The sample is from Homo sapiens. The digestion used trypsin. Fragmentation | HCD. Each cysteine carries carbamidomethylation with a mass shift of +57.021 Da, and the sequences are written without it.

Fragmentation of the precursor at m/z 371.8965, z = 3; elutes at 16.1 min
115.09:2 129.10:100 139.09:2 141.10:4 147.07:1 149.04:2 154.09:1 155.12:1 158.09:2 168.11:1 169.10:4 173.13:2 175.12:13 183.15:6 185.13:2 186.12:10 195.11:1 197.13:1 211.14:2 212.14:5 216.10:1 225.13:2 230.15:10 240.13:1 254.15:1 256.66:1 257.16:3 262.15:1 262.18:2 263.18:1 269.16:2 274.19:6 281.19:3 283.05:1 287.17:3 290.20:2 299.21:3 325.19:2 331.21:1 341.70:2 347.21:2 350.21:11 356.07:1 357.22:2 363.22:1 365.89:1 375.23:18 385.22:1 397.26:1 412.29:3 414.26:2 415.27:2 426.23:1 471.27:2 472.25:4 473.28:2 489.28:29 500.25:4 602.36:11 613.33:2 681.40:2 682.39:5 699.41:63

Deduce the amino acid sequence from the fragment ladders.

Charge 3+ and m/z 371.8965 put the neutral mass of the precursor at 1112.668 Da.

Series: y; read from: C-terminus; start: water plus a proton (19.018):
y1 175.12: +156.10 = R
y2 274.19: +99.07 = V
y3 375.23: +101.04 = T
y4 489.28: +114.05 = N
y5 602.36: +113.08 = L/I
y6 699.41: +97.05 = P
MH+ exceeds the last y ion by 414.26, corresponding to an unresolved gap

Starting from a proton (1.007), the b series reads from the N-terminus:
b2 186.12: +185.11 = a mass that would fit G + K
b3 287.17: +101.05 = T
b4 415.27: +128.10 = K

These singly charged ions give only part of the sequence: (185.11 Da)TKPLNTVR. Leu and Ile weigh the same, so both are written L.

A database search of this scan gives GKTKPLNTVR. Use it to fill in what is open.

- GK: calculated 185.116, observed 185.11
Whole peptide: calculated 1112.667 Da, measured 1112.668.

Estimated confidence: 99%
Marked peaks: 158.09: y(1)-NH3, 168.11: b(2)-H2O, 169.10: b(2)-NH3, 175.12: y(1), 183.15: internal-PL-CO, 186.12: b(2), 211.14: internal-PL, 212.14: internal-KT-H2O, 216.10: internal-NT, 230.15: internal-KT, 256.66: b(5)++, 257.16: y(2)-NH3, 269.16: b(3)-H2O, 274.19: y(2), 287.17: b(3), 325.19: internal-PLN, 341.70: y(6)-NH3++, 350.21: y(6)++, 357.22: y(3)-H2O, 365.89: precursor-H2O+++, 375.23: y(3), 397.26: b(4)-H2O, 414.26: y(7)++, 415.27: b(4), 426.23: internal-PLNT, 471.27: y(4)-H2O, 472.25: y(4)-NH3, 489.28: y(4), 602.36: y(5), 681.40: y(6)-H2O, 682.39: y(6)-NH3, 699.41: y(6)